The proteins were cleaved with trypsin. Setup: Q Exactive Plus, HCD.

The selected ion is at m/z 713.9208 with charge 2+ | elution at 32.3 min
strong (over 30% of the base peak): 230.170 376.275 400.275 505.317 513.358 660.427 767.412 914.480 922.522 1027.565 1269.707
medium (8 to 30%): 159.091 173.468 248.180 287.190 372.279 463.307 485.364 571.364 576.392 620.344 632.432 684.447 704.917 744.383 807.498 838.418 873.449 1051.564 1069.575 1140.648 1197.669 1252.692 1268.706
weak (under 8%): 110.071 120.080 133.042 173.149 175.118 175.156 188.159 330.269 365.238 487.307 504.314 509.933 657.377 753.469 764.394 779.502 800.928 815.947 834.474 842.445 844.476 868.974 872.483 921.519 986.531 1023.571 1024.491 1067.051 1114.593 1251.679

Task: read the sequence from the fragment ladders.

Neutral precursor mass: 1425.827 Da, from m/z 713.9208 at charge 2+.

y series read C-terminus first; origin at water plus a proton (19.018):
y1 376.275: +357.257 = K(+229.16)
y2 505.317: +129.042 = E
y3 620.344: +115.027 = a gap consistent with D
y4 767.412: +147.068 = F
y5 914.480: +147.068 = F
y6 1027.565: +113.085 = L/I
y7 1140.648: +113.083 = L/I
From the final y ion to the whole peptide (MH+): 286.19 = G with the terminal +229.16

From the N-terminus, the b series, with one proton (1.007) as its origin:
b1 287.190: +286.183 = G with the terminal +229.16
b2 400.275: +113.085 = L/I
b3 513.358: +113.083 = L/I
b4 660.427: +147.069 = F
b5 807.498: +147.071 = F
b6 922.522: +115.024 = a gap consistent with D
b7 1051.564: +129.042 = E
From the last b ion up to MH+ less water: 357.26 = K(+229.16)

Result: (tmt)-GLLFF[115.024]EK(tmt), incomplete where a mass is shown. L stands for leucine or isoleucine, which have the same mass.

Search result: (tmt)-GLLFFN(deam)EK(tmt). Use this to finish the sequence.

115.024 = N(deam) (calculated 115.027)
Calculated mass 1425.827 Da; observed 1425.827 Da.

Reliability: 99%
Labelled peaks:
m/z 120.080: imm. F
m/z 230.170: intact tag
m/z 287.190: b1
m/z 372.279: a2
m/z 376.275: y1
m/z 400.275: b2
m/z 485.364: a3
m/z 487.307: y2-H2O
m/z 505.317: y2
m/z 513.358: b3
m/z 620.344: y3
m/z 632.432: a4
m/z 660.427: b4
m/z 704.917: p-H2O 2+
m/z 767.412: y4
m/z 779.502: a5
m/z 807.498: b5
m/z 914.480: y5
m/z 922.522: b6
m/z 1023.571: a7
m/z 1027.565: y6
m/z 1051.564: b7
m/z 1140.648: y7